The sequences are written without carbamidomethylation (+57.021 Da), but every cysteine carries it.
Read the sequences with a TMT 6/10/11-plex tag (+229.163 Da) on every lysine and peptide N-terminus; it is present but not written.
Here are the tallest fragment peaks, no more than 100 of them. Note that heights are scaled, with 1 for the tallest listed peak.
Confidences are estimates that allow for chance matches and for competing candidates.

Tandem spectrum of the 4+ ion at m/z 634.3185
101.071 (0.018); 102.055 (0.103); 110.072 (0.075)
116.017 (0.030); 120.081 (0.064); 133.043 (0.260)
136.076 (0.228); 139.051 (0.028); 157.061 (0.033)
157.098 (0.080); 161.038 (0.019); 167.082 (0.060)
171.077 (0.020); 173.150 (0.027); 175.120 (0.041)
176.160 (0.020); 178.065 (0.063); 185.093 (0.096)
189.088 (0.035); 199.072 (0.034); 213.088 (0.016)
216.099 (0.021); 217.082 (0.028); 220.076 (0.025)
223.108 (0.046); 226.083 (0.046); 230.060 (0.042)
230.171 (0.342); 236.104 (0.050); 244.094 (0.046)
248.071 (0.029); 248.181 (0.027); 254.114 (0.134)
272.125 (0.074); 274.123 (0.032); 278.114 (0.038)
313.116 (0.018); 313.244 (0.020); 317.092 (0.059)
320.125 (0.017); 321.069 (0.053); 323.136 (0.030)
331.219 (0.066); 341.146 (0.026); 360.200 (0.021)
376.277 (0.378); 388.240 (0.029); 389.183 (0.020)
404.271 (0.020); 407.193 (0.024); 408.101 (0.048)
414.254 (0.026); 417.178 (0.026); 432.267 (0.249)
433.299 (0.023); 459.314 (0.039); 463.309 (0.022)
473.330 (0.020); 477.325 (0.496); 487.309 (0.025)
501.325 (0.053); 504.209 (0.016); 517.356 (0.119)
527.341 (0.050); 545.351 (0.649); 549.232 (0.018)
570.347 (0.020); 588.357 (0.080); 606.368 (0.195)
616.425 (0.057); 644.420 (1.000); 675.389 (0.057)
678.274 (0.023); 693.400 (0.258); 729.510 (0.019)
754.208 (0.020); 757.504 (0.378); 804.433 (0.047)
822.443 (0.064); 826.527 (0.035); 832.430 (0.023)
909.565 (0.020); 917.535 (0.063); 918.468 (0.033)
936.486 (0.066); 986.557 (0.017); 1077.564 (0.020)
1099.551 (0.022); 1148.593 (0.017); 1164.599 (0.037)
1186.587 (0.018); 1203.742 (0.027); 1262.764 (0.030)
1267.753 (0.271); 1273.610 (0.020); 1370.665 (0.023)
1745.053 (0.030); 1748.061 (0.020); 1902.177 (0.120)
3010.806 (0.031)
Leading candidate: TTIVICCSPSSYNESETK
Match confidence: near certain, 99%
Mods: only the fixed ones
Elemental formula: C101[13C]8H178N24[15N]2O38S2
Calculated monoisotopic mass: 2533.2446 Da
Matched intensity: 79%
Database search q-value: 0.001
Organism: Homo sapiens
Peak labels:
mz,ion
376.277,y1 +K
477.325,y2 +T
606.368,y3 +E
693.400,y4 +S
822.443,y5 +E
936.486,y6 +N
1099.551,y7 +Y
1186.587,y8 +S
1273.610,y9 +S
1370.665,y10 +P
331.219,b1 +T
432.267,b2 +T
545.351,b3 +I
644.420,b4 +V
757.504,b5 +I
917.535,b6 +C
1077.564,b7 +C
1164.599,b8 +S
459.314,y2-H2O
588.357,y3-H2O
675.389,y4-H2O
804.433,y5-H2O
918.468,y6-H2O
414.254,b2-H2O
527.341,b3-H2O
404.271,a2
517.356,a3
616.425,a4
729.510,a5
157.098,SP-CO internal
167.082,SP-H2O internal
185.093,SP internal
189.088,ES-CO internal
199.072,ES-H2O internal
216.099,NE-CO internal
217.082,ES internal
220.076,CS-CO internal
226.083,NE-H2O internal
230.060,CS-H2O internal
244.094,NE internal
248.071,CS internal
254.114,SPS-H2O internal
272.125,SPS internal
274.123,IC internal
278.114,YN internal
321.069,CC internal
408.101,CCS internal
549.232,PSSYN internal
678.274,PSSYNE internal
102.055,E immonium
133.043,C(cam) immonium
136.076,Y immonium
230.171,whole tag

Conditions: Species of origin: Homo sapiens. Experimental condition: strain: iPSC line with NKX2-1 GFP and SFTPC tdTomato reporters; material: iPSC-derived alveolar epithelial type 2 cells; genotype: doxycycline-inducible KRAS G12D in AAVS1; extract: whole proteome; tmt mix: doxycycline vs vehicle. The protease here was trypsin. Which instrument? Q Exactive HF-X. The peak lists were processed by MaxQuant, which moves fragments of known charge to their 1+ m/z.